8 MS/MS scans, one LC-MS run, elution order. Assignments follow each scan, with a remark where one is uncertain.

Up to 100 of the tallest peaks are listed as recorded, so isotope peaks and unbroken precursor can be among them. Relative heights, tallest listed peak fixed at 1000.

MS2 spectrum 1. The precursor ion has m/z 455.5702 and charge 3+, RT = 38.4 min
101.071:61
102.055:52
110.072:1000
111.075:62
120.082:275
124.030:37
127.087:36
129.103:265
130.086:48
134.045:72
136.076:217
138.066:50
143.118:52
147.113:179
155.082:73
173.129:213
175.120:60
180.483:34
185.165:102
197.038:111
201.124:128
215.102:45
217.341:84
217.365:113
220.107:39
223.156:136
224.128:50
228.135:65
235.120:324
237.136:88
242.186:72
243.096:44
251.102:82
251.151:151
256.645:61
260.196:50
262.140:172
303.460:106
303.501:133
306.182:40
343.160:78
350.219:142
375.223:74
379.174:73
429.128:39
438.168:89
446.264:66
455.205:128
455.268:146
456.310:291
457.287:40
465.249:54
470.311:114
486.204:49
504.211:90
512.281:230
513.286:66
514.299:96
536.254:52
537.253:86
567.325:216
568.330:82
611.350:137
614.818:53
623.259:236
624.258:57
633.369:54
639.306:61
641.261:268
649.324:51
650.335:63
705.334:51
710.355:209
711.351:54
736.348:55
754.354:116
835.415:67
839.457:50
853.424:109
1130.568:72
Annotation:
134.045: y1
262.140: y2
375.223: y3
512.281: y4
256.645: y4++
611.350: y5
306.182: y5++
839.457: y7
1130.568: y10
235.120: b2
379.174: b4
641.261: b6
754.354: b7
853.424: b8
623.259: b6-H2O
736.348: b7-H2O
835.415: b8-H2O
127.087: int(PG-CO)
155.082: int(PG)
223.156: int(HI-CO)
237.136: int(VH)
242.186: int(IK)
251.151: int(HI)
350.219: int(IVH)
465.249: int(DIVH)
504.211: int(PGSFD)
110.072: immonium H
120.082: immonium F
111.075: immonium H iso1
513.286: y4 iso1
624.258: b6-H2O iso1
Match: HPGSFDIVHIKD (0.99)
Precursor mass error: +0.2 ppm | Cleavages seen: 9 of 11 | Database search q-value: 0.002 | Observed mass: 1363.689 Da

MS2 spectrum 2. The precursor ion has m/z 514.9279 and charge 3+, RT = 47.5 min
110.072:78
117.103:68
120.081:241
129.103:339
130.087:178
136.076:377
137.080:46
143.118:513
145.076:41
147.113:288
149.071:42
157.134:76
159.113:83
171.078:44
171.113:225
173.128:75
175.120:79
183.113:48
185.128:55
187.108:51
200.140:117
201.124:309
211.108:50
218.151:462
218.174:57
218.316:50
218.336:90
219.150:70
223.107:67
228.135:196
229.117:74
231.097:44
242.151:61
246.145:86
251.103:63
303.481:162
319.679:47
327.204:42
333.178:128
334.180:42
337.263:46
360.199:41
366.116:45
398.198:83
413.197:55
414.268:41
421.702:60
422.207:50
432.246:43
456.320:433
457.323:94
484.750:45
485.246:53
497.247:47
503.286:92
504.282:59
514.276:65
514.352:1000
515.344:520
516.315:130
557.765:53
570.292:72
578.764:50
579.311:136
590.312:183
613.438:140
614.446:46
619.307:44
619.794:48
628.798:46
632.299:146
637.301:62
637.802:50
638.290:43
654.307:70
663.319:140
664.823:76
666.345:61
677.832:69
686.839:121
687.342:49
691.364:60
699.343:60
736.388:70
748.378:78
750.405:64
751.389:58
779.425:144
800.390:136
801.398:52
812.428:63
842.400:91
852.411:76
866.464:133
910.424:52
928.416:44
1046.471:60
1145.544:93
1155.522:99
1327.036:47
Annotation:
147.113: y1
218.151: y2
333.178: y3
503.286: y5
590.312: y6
691.364: y7
748.378: y8
1046.471: y10
1145.544: y11
637.301: y12++
686.839: y13++
736.388: y14++
171.113: b2
852.411: b8
129.103: y1-H2O
130.087: y1-NH3
200.140: y2-H2O
201.124: y2-NH3
628.798: y12-NH3++
677.832: y13-H2O++
143.118: a2
327.204: int(VVQ)
120.081: immonium F
334.180: y3 iso1
637.802: y12++ iso1
687.342: y13++ iso1
Match: AVVQVFEGTSGIDAK plus a sodium ion in place of a proton (+21.982 Da), site not determined (0.90)
Observed mass: 1541.762 Da

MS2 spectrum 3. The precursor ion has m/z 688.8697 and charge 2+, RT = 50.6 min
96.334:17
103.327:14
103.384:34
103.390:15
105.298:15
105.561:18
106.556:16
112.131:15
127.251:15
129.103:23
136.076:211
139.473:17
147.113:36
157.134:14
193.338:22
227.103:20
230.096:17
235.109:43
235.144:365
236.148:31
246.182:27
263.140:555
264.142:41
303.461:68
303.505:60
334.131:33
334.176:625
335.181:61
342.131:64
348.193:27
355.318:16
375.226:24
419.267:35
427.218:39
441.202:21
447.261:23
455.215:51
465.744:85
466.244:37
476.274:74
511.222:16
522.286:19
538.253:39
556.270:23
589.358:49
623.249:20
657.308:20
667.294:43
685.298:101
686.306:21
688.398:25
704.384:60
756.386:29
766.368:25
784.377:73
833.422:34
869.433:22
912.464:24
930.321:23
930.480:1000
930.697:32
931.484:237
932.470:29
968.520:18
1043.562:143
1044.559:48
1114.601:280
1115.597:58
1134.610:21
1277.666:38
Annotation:
147.113: y1
246.182: y2
375.226: y3
476.274: y4
589.358: y5
704.384: y6
833.422: y7
930.480: y8
465.744: y8++
1043.562: y9
522.286: y9++
1114.601: y10
1277.666: y11
263.140: b2
334.176: b3
447.261: b4
129.103: y1-H2O
912.464: y8-H2O
235.144: a2
419.267: a4
227.103: int(PE)
235.109: int(YA)
342.131: int(PED)
348.193: int(YAL)
455.215: int(LPED)
136.076: immonium Y
236.148: a2 iso1
264.142: b2 iso1
335.181: b3 iso1
466.244: y8++ iso1
931.484: y8 iso1
1044.559: y9 iso1
1115.597: y10 iso1
Match: VYALPEDITEVK (0.99)
Precursor mass error: +1.0 ppm | Cleavages seen: 11 of 11 | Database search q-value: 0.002 | Observed mass: 1375.725 Da

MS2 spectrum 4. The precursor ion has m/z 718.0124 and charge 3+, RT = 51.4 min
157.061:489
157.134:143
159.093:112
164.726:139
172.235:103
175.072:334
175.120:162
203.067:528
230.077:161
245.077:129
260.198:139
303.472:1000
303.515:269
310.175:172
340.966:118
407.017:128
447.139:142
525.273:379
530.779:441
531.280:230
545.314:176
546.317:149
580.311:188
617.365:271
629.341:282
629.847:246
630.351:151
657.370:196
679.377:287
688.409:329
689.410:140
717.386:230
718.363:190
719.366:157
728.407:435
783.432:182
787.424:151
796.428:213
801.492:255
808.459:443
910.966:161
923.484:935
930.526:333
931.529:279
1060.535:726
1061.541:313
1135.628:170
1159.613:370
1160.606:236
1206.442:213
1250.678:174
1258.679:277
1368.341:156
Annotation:
310.175: y2
525.273: y4
808.459: y7
923.484: y8
1060.535: y9
530.779: y9++
1159.613: y10
580.311: y10++
1258.679: y11
679.377: y12++
796.428: y14++
910.966: y16++
203.067: b2
447.139: b4
787.424: y14-H2O++
175.072: a2
230.077: int(DN)
245.077: int(DE)
531.280: y9++ iso1
1061.541: y9 iso1
Match: SDEDNSFVVVHN(+0.98)GIITNYK (0.99)
Precursor mass error: +1.6 ppm | Cleavages seen: 12 of 18 | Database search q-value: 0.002 | Observed mass: 2151.015 Da

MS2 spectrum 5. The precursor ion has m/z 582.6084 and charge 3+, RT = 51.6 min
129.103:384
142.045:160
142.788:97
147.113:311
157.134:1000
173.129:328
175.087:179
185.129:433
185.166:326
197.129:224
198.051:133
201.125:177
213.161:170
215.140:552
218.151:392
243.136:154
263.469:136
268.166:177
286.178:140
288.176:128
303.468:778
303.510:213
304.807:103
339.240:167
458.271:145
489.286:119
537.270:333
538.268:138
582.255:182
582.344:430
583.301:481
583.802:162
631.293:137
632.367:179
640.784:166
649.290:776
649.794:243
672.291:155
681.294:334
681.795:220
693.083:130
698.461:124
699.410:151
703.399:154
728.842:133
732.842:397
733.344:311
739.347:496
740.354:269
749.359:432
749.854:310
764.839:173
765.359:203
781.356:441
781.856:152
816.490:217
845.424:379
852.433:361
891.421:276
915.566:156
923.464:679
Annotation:
147.113: y1
218.151: y2
681.294: y11++
781.356: y13++
185.129: b2
286.178: b3
649.290: b6
129.103: y1-H2O
201.125: y2-NH3
672.291: y11-H2O++
268.166: b3-H2O
157.134: a2
681.795: y11++ iso1
781.856: y13++ iso1
Match: ALTVPELTQQM(+15.99)FDAK plus a calcium ion in place of two protons (+37.947 Da), site not determined (0.40) or another sequence or form (0.60)
Observed mass: 1744.803 Da

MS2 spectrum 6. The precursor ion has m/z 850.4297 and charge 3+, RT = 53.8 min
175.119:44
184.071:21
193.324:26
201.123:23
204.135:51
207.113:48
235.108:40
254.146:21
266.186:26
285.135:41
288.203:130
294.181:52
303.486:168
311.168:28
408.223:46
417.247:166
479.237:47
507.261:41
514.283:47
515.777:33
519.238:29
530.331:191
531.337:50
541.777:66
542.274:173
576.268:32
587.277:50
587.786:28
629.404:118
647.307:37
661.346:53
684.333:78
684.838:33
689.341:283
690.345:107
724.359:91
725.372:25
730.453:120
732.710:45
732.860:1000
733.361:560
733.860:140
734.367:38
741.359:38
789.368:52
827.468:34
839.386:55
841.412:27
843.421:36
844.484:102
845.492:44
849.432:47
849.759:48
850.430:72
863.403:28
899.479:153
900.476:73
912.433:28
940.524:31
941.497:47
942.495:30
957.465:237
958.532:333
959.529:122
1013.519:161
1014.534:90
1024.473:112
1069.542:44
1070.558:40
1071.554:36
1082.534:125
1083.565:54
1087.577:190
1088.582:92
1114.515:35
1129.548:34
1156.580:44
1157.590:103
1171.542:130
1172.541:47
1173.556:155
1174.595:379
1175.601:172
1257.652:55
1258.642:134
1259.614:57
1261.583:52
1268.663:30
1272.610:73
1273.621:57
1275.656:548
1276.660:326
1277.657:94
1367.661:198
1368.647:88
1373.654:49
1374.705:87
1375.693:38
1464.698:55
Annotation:
175.119: y1
288.203: y2
417.247: y3
530.331: y4
629.404: y5
730.453: y6
844.484: y7
958.532: y8
1087.577: y9
1174.595: y10
1275.656: y11
542.274: b5
689.341: b6
899.479: b8
1013.519: b9
507.261: b9++
827.468: y7-NH3
940.524: y8-H2O
941.497: y8-NH3
1070.558: y9-NH3
1157.590: y10-NH3
1257.652: y11-H2O
661.346: a6
201.123: int(VT)
207.113: int(YA-CO)
235.108: int(YA)
285.135: int(HF)
519.238: int(YAHF)
531.337: y4 iso1
690.345: b6 iso1
845.492: y7 iso1
900.476: b8 iso1
942.495: y8-NH3 iso1
959.529: y8 iso1
1071.554: y9-NH3 iso1
1088.582: y9 iso1
1175.601: y10 iso1
1276.660: y11 iso1
1277.657: y11 iso2
Match: AVYAHFPINC[+58.0055]VTSENNTVIEIR with an M+1 precursor (0.90)
Observed mass: 2548.267 Da (M+1 peak)

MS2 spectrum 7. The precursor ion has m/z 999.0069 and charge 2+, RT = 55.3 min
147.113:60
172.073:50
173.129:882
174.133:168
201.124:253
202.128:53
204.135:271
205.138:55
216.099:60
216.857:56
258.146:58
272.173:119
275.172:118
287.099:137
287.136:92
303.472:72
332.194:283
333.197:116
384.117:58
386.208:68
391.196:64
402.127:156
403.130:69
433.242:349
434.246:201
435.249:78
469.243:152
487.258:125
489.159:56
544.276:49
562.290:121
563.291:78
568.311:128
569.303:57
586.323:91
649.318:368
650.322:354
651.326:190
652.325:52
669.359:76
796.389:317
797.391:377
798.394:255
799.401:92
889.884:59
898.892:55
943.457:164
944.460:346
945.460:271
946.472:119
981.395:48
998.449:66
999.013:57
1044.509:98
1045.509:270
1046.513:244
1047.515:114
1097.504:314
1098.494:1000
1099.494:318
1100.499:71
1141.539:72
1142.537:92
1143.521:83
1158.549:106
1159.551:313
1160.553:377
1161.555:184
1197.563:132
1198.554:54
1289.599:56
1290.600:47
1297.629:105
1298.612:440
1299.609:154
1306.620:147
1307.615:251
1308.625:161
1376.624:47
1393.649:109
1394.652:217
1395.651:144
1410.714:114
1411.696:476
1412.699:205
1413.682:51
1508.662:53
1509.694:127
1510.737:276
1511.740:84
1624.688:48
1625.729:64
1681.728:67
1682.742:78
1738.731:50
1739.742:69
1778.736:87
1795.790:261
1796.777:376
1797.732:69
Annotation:
391.196: y3
1098.494: y9
1197.563: y10
1298.612: y11
1411.696: y12
201.124: b2
487.258: b5
586.323: b6
287.136: y2-NH3
1394.652: y12-NH3
469.243: b5-H2O
568.311: b6-H2O
569.303: b6-NH3
173.129: a2
999.013: precursor++
386.208: int(VTNA)
174.133: a2 iso1
202.128: b2 iso1
1099.494: y9 iso1
1100.499: y9 iso2
1299.609: y11 iso1
1395.651: y12-NH3 iso1
1412.699: y12 iso1
Match: TVTNAVITVPAYFNDSQ(+0.98)R (0.85) or TVTNAVITVPAYFN(+0.98)DSQR (0.10)
Precursor mass error: +4.5 ppm | Cleavages seen: 7 of 17 | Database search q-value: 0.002 | Observed mass: 1995.999 Da

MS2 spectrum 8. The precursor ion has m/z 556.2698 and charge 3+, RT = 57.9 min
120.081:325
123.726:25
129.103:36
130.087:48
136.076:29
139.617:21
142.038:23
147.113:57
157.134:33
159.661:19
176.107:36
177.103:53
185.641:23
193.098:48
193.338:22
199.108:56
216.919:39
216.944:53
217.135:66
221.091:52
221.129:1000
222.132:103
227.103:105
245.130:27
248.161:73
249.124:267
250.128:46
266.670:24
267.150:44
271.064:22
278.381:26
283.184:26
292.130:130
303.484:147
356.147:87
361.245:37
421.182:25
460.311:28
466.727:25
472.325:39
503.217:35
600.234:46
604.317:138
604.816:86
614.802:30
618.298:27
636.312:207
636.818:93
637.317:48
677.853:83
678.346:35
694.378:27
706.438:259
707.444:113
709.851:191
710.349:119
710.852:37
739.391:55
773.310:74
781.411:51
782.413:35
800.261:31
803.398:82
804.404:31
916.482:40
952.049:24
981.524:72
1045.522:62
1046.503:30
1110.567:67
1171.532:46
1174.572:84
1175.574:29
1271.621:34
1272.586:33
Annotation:
147.113: y1
248.161: y2
361.245: y3
460.311: y4
694.378: y6
781.411: y7
1045.522: y9
1174.572: y10
1271.621: y11
636.312: y11++
709.851: y12++
249.124: b2
773.310: b6
129.103: y1-H2O
130.087: y1-NH3
981.524: y9-CH4SO
1110.567: y10-CH4SO
604.317: y11-CH4SO++
677.853: y12-CH4SO++
221.129: a2
199.108: int(PE-CO)
217.135: int(FP-CO)
227.103: int(PE)
245.130: int(FP)
120.081: immonium F
222.132: a2 iso1
250.128: b2 iso1
604.816: y11-CH4SO++ iso1
636.818: y11++ iso1
637.317: y11++ iso2
710.349: y12++ iso1
710.852: y12++ iso2
782.413: y7 iso1
1175.574: y10 iso1
Match: TFFPEEISSM(+15.99)VLTK and a sodium ion in place of a proton (+21.982 Da), position not fixed by the fragments (0.90)
Observed mass: 1665.788 Da

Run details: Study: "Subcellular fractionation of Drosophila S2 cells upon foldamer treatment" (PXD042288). Taxonomy: Drosophila melanogaster. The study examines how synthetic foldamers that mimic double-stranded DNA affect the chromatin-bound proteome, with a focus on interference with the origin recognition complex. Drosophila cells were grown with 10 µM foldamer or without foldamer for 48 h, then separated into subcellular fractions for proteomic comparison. Experimental condition: material: cultured cells; medium: Schneider's Drosophila medium; time: 48 h. The digesting enzyme was trypsin. Instrument: Q Exactive HF; fragmentation: HCD.